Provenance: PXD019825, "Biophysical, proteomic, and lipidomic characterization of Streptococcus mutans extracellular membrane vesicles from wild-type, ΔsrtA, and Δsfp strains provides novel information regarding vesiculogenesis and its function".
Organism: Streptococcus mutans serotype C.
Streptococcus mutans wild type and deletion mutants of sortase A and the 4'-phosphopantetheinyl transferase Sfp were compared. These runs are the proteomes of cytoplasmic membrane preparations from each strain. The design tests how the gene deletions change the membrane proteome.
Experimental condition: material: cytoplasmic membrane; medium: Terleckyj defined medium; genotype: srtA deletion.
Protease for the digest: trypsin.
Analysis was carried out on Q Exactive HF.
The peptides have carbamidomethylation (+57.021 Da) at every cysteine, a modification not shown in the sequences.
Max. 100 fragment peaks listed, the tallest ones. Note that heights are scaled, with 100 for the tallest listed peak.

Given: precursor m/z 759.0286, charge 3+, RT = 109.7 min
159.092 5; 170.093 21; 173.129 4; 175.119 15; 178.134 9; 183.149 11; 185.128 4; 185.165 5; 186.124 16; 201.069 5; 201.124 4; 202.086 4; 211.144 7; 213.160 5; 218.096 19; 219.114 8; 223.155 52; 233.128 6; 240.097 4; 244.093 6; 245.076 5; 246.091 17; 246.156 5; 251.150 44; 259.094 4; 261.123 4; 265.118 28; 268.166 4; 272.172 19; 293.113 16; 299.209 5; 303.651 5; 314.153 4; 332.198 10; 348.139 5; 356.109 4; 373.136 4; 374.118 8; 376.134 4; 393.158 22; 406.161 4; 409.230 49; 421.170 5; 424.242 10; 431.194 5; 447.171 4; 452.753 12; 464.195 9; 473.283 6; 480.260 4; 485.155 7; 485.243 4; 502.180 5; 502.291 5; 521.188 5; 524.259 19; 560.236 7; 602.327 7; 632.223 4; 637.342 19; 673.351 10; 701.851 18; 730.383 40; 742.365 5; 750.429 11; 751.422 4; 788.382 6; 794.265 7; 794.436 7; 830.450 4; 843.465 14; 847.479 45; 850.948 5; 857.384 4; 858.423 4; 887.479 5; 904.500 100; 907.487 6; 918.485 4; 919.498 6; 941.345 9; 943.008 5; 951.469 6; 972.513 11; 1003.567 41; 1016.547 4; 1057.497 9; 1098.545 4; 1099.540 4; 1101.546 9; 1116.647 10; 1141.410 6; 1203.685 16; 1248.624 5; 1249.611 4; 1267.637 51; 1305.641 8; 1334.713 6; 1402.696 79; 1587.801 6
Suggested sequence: YEQDEEFMSLVGPLIDHPR
ID confidence: almost certain
Elemental formula: C101H151N25O33S
Calculated monoisotopic mass: 2274.0627 Da
Protein: HD domain-containing protein (IGS65_000170, A0AAX1K2F2)
Protein positions: 4-22
Peak identities: 175.119: y1; 265.118: a2; 268.166: int. GPL; 272.172: y2; 293.113: b2; 356.109: int. DEE-18; 373.136: int. EQD; 374.118: int. DEE; 406.161: int. EEF; 409.230: y3; 421.170: b3; 424.242: y7(2+); 452.753: y8(2+); 502.180: int. EQDE; 502.291: y9(2+); 521.188: int. DEEF; 524.259: y4; 637.342: y5; 750.429: y6; 830.450: y7-17; 847.479: y7; 887.479: y8-17; 904.500: y8; 941.345: b7; 1003.567: y9; 1116.647: y10; 1141.410: b9-18; 1203.685: y11; 1334.713: y12